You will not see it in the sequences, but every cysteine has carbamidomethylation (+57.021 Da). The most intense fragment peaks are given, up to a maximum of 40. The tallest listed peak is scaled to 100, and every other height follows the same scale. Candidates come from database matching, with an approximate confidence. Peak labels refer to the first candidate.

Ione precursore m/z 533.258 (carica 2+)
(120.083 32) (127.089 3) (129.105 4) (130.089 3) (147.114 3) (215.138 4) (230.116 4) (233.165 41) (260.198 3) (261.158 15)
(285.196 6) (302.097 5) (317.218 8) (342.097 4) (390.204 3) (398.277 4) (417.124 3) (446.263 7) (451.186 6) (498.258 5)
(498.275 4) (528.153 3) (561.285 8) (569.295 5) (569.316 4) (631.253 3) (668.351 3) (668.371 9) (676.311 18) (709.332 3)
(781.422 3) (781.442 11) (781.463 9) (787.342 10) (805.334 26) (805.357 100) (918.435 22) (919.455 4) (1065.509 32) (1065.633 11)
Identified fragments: imm(F) = 120.083; y1-NH3 = 130.089; y1 = 147.114; a2 = 233.165; y2 = 260.198; b2 = 261.158; int. DEG = 302.097; y3 = 317.218; b3 = 390.204; int. DDEG = 417.124; y4 = 446.263; y5 = 561.285; y6 = 676.311; y7-H2O = 787.342; y7 = 805.357; y8 = 918.435; p = 1065.509
Leading candidate: FLEDDEGLK
Reliability: secure, 99%
Runners-up: none
Matched intensity: 70%
Bonds covered: 8 of 8
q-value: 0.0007
Protein match: Filamin-A (TASK_LOCUS3912, A0A158R7I3)
Position in protein: 144-152
Precursor neutral mass: 1064.501 Da
Residues the ladder does not order: none

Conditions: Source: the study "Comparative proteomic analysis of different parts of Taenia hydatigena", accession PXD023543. The sample derives from Taenia hydatigena. Proteolysis: trypsin. Measurements were performed with TripleTOF 5600 as the instrument.